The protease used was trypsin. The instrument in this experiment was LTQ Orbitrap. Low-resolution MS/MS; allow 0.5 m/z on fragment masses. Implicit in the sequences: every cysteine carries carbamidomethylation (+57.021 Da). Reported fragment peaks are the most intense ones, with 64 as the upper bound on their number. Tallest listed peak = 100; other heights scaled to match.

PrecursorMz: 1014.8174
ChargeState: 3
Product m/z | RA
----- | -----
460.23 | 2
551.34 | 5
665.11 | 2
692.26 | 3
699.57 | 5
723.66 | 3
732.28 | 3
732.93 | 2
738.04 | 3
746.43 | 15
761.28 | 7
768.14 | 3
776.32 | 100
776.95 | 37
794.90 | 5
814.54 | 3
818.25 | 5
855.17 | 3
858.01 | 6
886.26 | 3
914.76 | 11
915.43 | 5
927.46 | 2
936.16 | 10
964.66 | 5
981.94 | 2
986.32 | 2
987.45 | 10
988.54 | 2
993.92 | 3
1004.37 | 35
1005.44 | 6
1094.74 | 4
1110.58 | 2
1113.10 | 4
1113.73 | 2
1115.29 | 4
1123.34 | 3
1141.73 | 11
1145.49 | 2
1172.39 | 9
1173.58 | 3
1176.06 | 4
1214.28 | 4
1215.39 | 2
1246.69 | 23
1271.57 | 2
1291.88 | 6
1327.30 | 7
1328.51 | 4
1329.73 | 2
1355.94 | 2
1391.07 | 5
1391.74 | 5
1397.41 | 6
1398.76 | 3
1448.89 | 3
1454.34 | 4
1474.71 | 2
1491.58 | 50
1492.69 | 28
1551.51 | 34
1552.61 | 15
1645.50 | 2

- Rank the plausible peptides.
  HINWPLGWPLGGYPGPQGPYYCAAGADK - confident, 99%

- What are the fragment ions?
  692.26	y7
746.43	b13 2+
761.28	b6
776.32	y15 2+
794.90	b14 2+
818.25	b7
855.17	y8
858.01	y16 2+
886.26	y17 2+
914.76	y18 2+
936.16	b17 2+
964.66	b18 2+
986.32	b8-H2O
987.45	b8-NH3
988.54	b8-NH3 iso1
1004.37	b8
1005.44	b8 iso1
1113.10	y21 2+
1115.29	y10
1141.73	y22 2+
1172.39	y11
1173.58	y11 iso1
1176.06	b21 2+
1246.69	y24 2+
1271.57	b11
1327.30	b24 2+
1391.07	b26 2+
1397.41	y13
1491.58	b13
1492.69	b13 iso1
1551.51	y15
1552.61	y15 iso1

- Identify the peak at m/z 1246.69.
  The annotation at m/z 1246.69 is y24 2+, which stands for the last 24 residues (PLGWPLGGYPGPQGPYYCAAGADK), charge 2+.

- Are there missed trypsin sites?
  No missed cleavages.

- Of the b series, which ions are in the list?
  b6, b7, b8, b11, b13, b14, b17, b18, b21, b24 and b26.